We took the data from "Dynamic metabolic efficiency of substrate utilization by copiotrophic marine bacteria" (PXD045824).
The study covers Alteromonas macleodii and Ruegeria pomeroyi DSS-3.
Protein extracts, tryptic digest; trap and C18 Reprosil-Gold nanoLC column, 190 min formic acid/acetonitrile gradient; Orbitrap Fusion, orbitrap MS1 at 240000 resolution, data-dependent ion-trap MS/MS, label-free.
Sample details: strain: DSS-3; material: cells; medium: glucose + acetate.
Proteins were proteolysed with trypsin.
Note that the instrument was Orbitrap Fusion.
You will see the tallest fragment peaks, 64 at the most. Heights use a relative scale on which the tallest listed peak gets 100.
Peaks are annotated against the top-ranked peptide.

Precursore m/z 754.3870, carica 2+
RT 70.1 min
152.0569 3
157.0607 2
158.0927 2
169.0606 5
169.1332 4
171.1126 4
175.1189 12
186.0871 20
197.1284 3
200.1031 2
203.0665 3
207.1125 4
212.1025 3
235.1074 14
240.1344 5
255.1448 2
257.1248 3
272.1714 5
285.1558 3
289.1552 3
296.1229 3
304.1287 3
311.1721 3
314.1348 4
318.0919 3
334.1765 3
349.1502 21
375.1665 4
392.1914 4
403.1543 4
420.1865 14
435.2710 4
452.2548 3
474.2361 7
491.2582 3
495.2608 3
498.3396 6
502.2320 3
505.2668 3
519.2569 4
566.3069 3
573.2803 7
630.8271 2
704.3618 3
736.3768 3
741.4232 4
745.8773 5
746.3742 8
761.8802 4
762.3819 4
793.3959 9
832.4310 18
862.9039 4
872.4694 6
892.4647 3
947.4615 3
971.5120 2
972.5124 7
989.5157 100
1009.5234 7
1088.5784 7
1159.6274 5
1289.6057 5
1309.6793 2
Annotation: 175.1189 is y1 +R | 736.3768 is y7 | 793.3959 is y8 +G | 892.4647 is y9 +V | 989.5157 is y10 +P | 495.2608 is y10 2+ | 1088.5784 is y11 +V | 1159.6274 is y12 +A | 186.0871 is b2 +GQ | 349.1502 is b3 +Y | 420.1865 is b4 +A | 519.2569 is b5 +V | 169.0606 is b2-NH3 | 502.2320 is b5-NH3 | 158.0927 is a2 | 392.1914 is a4 | 491.2582 is a5 | 745.8773 is precursor-NH3 2+ | 169.1332 is int VP-CO | 171.1126 is int AV | 197.1284 is int VP | 207.1125 is int YA-CO | 235.1074 is int YA | 285.1558 is int VGQ | 311.1721 is int PVGG | 334.1765 is int YAV | 746.3742 is precursor-NH3 2+ iso1
Potential peptides:
* GQYAVPVGGVGQGYR (confidence 0.99)
Modified residues: none; Calculated mass: 1506.7579 Da; Explained intensity: 63%; Bond coverage: 8 of 14; Protein's organism: Ruegeria pomeroyi; Observed mass: 1506.759 Da